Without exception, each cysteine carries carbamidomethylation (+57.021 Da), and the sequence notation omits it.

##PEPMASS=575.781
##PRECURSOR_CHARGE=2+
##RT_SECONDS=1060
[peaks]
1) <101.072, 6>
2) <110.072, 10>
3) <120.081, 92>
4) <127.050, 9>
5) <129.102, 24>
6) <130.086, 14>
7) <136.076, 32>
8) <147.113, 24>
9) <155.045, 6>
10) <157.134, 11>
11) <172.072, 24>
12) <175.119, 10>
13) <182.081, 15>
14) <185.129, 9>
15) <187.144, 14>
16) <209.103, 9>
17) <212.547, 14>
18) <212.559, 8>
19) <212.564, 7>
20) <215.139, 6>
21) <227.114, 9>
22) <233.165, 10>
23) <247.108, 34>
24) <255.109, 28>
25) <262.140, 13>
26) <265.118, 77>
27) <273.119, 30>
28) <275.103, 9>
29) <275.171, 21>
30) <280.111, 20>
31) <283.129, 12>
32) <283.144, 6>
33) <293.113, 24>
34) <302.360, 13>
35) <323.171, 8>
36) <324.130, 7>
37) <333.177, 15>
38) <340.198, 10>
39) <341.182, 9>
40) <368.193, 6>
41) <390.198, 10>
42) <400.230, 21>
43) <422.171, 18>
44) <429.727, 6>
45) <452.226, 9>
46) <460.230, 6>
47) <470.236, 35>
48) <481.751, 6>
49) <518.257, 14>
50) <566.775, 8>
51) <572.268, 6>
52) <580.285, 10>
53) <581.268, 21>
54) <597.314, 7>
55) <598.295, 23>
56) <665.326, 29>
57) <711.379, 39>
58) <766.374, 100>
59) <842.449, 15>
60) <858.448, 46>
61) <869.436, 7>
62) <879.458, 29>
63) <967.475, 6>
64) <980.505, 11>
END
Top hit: EYFLQHADK (high)
Molecular formula: C53H75N13O16; Calculated monoisotopic mass: 1149.5455 Da; Bonds covered: 7 of 8; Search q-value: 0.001; From protein: 2-oxoglutarate dehydrogenase E1 component (JBJ86_08275, A0AAN5PGQ1); Residues: 73-81; Species: Legionella pneumophila
Ion assignments: imm. Q 101.07 | imm. H 110.07 | imm. F 120.08 | y1-H2O 129.10 | y1-NH3 130.09 | imm. Y 136.08 | y1 147.11 | int. HA 209.10 | y2 262.14 | a2 265.12 | b2-H2O 275.10 | b2 293.11 | int. HAD 324.13 | y3 333.18 | b3-H2O 422.17 | y7 2+ 429.73 | y4-H2O 452.23 | y4 470.24 | parent-H2O 2+ 566.78 | y5-H2O 580.29 | y5-NH3 581.27 | y5 598.30 | y6 711.38 | y7 858.45

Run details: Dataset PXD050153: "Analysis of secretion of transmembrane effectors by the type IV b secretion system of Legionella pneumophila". The origin of the sample is Legionella pneumophila. Enzyme used for proteolysis: trypsin. Instrument = Q Exactive; fragmentation = HCD.